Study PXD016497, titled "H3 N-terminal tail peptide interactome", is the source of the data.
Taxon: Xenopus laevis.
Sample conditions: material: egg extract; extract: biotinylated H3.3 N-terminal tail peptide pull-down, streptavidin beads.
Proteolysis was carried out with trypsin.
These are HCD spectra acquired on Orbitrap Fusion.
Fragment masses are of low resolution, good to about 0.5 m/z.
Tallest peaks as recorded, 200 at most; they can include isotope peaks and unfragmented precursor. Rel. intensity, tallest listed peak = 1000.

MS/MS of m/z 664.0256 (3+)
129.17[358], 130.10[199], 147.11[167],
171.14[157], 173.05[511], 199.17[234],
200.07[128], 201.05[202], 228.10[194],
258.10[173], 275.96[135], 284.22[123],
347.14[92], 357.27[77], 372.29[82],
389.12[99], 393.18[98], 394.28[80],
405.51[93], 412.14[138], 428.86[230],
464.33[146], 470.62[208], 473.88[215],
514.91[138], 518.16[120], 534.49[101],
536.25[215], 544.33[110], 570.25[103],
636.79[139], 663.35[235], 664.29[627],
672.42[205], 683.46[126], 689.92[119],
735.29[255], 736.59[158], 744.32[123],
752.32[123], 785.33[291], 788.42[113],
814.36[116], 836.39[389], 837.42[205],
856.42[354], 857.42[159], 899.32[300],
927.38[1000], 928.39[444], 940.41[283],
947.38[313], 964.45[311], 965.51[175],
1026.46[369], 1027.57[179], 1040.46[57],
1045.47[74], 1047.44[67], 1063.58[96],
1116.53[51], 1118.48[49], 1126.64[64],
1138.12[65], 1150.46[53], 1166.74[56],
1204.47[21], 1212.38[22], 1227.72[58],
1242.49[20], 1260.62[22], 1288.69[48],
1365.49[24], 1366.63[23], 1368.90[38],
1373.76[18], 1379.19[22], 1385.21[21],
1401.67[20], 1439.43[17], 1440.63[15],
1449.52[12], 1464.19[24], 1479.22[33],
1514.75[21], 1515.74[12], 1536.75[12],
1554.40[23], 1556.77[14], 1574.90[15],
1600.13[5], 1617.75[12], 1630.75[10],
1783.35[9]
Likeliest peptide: LSRELGEAAVQTAQFLEK (high)
Mods: none | Molecular formula: C87H144N24O29 | Share of listed intensity explained: 55% | Backbone bonds with an ion: 12 of 17 | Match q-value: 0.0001 | Neutral mass: 1989.055 Da | Residues the ladder does not order: L1-S2, E4-E7, A13-Q14
Fragment assignments:
129.17 y1-H2O
147.11 y1
173.05 a2
201.05 b2
258.10 y2-H2O
275.96 y2
357.27 b3
389.12 y3
393.18 b7++
428.86 b8++
464.33 b9++
518.16 y4-H2O
536.25 y4
735.29 y6
744.32 y14-NH3++ or y14-H2O++
785.33 b7
836.39 y7
837.42 y7 M+1
856.42 b8
857.42 b8 M+1
927.38 b9
928.39 b9 M+1
947.38 y8-NH3
964.45 y8
965.51 y8 M+1
1026.46 b10
1027.57 b10 M+1
1045.47 y9-H2O
1063.58 y9
1116.53 y10-H2O